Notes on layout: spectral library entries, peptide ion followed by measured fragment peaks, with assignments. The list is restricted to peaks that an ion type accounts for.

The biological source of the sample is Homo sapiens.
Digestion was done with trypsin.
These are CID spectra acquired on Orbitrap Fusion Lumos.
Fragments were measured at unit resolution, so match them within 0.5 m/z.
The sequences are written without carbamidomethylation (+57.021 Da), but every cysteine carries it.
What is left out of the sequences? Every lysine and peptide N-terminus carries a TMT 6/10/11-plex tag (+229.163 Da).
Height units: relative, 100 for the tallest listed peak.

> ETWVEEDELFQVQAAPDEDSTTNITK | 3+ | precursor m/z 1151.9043
376.3 4 y1
477.3 13 y2
590.4 3 y3
681.1 15 b9²⁺
704.5 6 y4
725.6 37 y11²⁺
745.4 9 b4
761.2 25 y12²⁺
796.3 3 y13²⁺
805.5 5 y5
860.3 5 y14²⁺
867.8 20 b12²⁺
874.5 3 b5
906.6 3 y6
967.5 62 b14²⁺
974.3 8 y16²⁺
993.6 7 y7
994.6 4 y7 isotope
1002.9 9 b15²⁺
1003.6 30 b6
1108.6 5 y8
1109.6 3 y8 isotope
1247.5 9 b8
1248.5 6 b8 isotope
1360.6 18 b9
1361.6 13 b9 isotope
1431.7 5 y11-H2O
1449.7 100 y11
1450.7 76 y11 isotope
1489.7 26 b10-H2O or b24²⁺
1507.7 16 b10
1508.7 15 b10 isotope
1520.7 28 y12
1521.7 22 y12 isotope
1591.7 9 y13
1592.7 9 y13 isotope
1635.7 9 b11
1636.7 10 b11 isotope
1719.8 6 y14
1720.7 4 y14 isotope
1734.7 15 b12
1735.7 17 b12 isotope
1862.8 4 b13
1933.8 8 b14
1934.8 10 b14 isotope
Assignment confidence: secure

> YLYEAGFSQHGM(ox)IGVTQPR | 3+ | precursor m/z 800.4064
501.3 35 y4
556.3 34 y10²⁺
657.4 100 y6
658.4 41 y6 isotope
669.4 29 b3
765.9 28 y14²⁺
815.3 28 b12²⁺
869.4 30 b5
917.5 29 y8
926.5 52 b6
927.5 33 b6 isotope
974.5 98 y9
975.4 74 y9 isotope
1073.6 33 b7
1074.6 28 b7 isotope
1111.6 36 y10
1112.6 29 y10 isotope
1288.6 46 b9
Assignment confidence: secure